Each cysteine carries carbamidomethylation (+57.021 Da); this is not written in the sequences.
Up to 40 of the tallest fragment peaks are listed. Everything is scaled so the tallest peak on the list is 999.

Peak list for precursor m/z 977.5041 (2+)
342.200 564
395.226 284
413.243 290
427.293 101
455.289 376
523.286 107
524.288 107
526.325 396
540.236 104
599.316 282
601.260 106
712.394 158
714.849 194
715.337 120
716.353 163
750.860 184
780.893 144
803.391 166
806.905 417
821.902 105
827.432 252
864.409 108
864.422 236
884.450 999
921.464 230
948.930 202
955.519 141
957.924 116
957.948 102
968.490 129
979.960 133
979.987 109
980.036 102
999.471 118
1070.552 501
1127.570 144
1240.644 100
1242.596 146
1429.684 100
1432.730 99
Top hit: no peptide assigned
Neutral mass: 1952.994 Da

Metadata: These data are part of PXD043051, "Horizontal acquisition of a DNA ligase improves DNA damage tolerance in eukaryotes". The sample was sourced from Adineta vaga. Experimental condition: material: whole animal soluble protein extract. Digestion: trypsin. Instrument of acquisition: timsTOF Pro.